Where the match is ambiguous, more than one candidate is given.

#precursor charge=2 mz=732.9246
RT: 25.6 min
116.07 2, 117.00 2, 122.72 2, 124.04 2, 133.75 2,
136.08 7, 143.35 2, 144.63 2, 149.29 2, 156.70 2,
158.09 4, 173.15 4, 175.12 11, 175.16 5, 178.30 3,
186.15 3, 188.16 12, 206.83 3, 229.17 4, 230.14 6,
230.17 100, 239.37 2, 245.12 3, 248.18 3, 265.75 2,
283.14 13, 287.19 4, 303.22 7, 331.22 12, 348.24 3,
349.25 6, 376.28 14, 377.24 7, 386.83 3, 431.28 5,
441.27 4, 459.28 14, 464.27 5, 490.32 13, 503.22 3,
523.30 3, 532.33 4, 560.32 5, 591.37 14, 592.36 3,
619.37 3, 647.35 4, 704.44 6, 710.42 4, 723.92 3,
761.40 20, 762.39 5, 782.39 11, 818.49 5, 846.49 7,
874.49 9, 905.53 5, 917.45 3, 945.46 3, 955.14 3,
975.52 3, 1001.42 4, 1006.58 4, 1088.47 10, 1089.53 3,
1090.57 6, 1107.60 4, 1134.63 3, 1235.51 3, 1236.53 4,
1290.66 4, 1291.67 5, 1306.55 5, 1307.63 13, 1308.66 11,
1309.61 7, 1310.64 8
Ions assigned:
376.28 y1 +K[TMT6plex]
490.32 y2 +N
591.37 y3 +T
704.44 y4 +I
818.49 y5 +N
905.53 y6 +S
1006.58 y7 +T
1134.63 y8 +Q
331.22 b1 +[TMT6plex]-T
459.28 b2 +Q
560.32 b3 +T
647.35 b4 +S
761.40 b5 +N
874.49 b6 +I
975.52 b7 +T
441.27 b2-H2O
303.22 a1
431.28 a2
532.33 a3
846.49 a6
723.92 precursor-H2O^2
230.17 cleaved tag
Plausible peptides:
1) [TMT6plex]-TQTSNITNK[TMT6plex]: 99%
Modifications: a TMT 6/10/11-plex tag on the N-terminus and a TMT 6/10/11-plex tag on K9; Molecular formula: C56[13C]8H111N15[15N]2O21; Calculated monoisotopic mass: 1463.8350 Da; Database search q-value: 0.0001; Observed mass: 1463.835 Da; Order taken from the database: none

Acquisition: The study covers Homo sapiens and Mus musculus. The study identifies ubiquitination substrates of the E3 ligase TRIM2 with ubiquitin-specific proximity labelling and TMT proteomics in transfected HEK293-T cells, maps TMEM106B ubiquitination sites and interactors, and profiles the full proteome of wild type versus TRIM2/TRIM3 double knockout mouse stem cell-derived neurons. Sample details: method: TMT isobaric labelling, high pH reversed-phase fractionation, nanoLC-MS/MS DDA; fraction: fraction 11. For digestion, trypsin was used. For these spectra the fragmentation method was HCD.